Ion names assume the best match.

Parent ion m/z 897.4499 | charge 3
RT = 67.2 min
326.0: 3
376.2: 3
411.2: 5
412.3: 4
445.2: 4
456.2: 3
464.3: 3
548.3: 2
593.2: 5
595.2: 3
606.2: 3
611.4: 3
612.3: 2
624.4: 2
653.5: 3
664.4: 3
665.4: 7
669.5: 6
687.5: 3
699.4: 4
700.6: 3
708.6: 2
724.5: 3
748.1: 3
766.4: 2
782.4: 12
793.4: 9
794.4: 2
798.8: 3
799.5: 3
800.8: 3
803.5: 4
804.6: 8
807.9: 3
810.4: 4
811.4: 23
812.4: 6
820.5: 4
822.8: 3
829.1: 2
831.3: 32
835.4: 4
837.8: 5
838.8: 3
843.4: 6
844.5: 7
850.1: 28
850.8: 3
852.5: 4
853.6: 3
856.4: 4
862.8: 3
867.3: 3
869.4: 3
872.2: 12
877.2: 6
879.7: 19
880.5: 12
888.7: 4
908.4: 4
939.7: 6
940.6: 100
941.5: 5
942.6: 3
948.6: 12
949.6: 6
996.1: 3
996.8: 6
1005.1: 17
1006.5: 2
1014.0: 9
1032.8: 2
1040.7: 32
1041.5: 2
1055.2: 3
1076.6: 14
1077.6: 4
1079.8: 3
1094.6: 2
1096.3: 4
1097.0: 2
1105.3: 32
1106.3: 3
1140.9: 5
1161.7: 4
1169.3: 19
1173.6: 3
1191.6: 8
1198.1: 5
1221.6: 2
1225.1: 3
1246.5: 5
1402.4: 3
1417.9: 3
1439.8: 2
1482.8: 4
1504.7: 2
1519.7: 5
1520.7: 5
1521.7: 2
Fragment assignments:
665.4,y7
948.6,y10 +PGE
1076.6,y12 +GA
1191.6,y13 +N[+0.9840]
843.4,y17²⁺
940.6,y19²⁺ +PP
1040.7,y21²⁺ +AE
1105.3,y22²⁺ +E
1169.3,y24²⁺ +GA
831.3,y26³⁺ +PG
850.1,y27³⁺ +G
411.2,b6
611.4,b8 +AE
811.4,b10 +AE
908.4,b11 +P
1161.7,b13 +PR
807.9,b17²⁺
872.2,b19²⁺ +GA
1173.6,y13-H2O
464.3,b7-H2O
812.4,b10 13C
949.6,y10 13C
1077.6,y12 13C
Suggested sequence: AAGPGGAEAEPPRPQLN[+0.9840]GAPGEPAPAGPR
Posterior probability: 0.95
PTMs: deamidation on N17
Precursor error: +2.6 ppm
Bonds covered: 14 of 28

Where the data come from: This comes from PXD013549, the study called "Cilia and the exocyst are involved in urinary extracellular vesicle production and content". Sampled organism(s): Canis lupus familiaris. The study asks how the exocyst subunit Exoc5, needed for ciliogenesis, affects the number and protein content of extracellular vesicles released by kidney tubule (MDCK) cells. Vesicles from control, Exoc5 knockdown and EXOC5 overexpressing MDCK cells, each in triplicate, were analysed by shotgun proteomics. Experimental condition: strain: MDCK; material: extracellular vesicles from conditioned medium; medium: MEM with 5% exosome-depleted FBS; extract: ultracentrifugation pellet, tryptic digest. Digestion enzyme: trypsin. Acquisition instrument: LTQ Orbitrap Elite. Expect fragment mass errors of up to 0.5 m/z.